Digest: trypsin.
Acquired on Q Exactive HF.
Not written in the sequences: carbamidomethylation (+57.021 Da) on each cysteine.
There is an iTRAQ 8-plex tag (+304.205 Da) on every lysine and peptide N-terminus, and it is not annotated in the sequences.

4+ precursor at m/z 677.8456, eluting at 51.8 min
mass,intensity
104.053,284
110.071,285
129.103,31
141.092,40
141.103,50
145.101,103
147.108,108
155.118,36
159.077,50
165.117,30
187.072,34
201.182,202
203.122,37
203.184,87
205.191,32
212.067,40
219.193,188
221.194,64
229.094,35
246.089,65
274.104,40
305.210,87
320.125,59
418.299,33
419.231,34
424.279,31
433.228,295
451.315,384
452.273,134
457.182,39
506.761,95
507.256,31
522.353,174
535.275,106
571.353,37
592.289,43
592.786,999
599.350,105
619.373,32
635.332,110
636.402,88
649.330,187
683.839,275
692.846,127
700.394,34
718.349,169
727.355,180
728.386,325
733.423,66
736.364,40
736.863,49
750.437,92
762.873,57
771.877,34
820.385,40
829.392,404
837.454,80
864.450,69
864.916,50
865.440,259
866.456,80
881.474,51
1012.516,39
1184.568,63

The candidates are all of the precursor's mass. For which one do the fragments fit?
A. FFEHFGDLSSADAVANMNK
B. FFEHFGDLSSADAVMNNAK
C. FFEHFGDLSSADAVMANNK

B (FFEHFGDLSSADAVMNNAK). For the b and y ions, the match counts are 18 for A, 21 for B and 19 for C.

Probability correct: 0.99
Peak labels:
mz,ion
592.79,b7++
829.39,b12++
451.32,y1
728.39,b3
433.23,b4++
110.07,imm. H
104.05,imm. M
683.84,b9-H2O++
865.44,b4
649.33,b8++
727.36,b10-H2O++
522.35,y2
452.27,b1
692.85,b9++
535.28,b6++
599.35,b2
506.76,b5++
750.44,y4
636.40,y3
305.21,whole tag
837.45,a4
864.45,y5-NH3
733.42,y4-NH3
246.09,MN internal
1184.57,b7
320.13,FGD internal
762.87,b11-H2O++
881.47,y5
864.92,b13++
159.08,SA internal
736.86,b10++ M+1
820.39,b12-H2O++
736.36,b10++
274.10,SAD internal
1012.52,b5
457.18,HFGD internal
571.35,a2
229.09,NN internal
187.07,AD internal
771.88,b11++
700.39,a3
619.37,y3-NH3
424.28,a1